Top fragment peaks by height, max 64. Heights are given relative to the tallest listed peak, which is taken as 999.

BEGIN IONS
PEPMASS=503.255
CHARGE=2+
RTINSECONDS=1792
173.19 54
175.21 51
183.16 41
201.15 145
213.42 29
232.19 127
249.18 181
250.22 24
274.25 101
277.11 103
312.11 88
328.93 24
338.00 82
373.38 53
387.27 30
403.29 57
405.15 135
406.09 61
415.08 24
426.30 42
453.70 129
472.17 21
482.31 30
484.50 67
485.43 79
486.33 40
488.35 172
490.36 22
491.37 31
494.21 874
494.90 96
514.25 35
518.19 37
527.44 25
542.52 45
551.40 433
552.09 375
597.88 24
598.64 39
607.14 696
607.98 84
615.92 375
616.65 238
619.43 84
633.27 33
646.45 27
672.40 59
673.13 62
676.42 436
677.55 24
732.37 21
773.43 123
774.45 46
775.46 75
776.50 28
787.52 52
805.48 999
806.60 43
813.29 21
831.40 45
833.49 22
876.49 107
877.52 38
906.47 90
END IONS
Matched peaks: 175.21 = y1 +R | 274.25 = y2 +V | 373.38 = y3 +V | 488.35 = y4 +D | 619.43 = y5 +M | 676.42 = y6 +G | 805.48 = y7 +E | 403.29 = y7++ | 906.47 = y8 +T | 453.70 = y8++ | 201.15 = b2 +VT | 387.27 = b4 +EG | 518.19 = b5 +M | 633.27 = b6 +D | 732.37 = b7 +V | 831.40 = b8 +V | 787.52 = y7-H2O | 183.16 = b2-H2O | 312.11 = b3-H2O | 173.19 = a2 | 494.21 = p-H2O++ | 677.55 = y6 isotope | 806.60 = y7 isotope
Likeliest peptide: VTEGMDVVR
Confidence in the match: almost certain, 99%
Molecular formula: C41H72N12O15S
Monoisotopic mass: 1004.4961 Da
Intensity explained: 47%
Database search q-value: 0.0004
Order taken from the database: none

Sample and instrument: Species: Magallana gigas. Experimental condition: material: gill mitochondria. Peptides were produced with trypsin as the protease. The spectra were recorded with CID fragmentation. Fragment masses are of low resolution, good to about 0.5 m/z.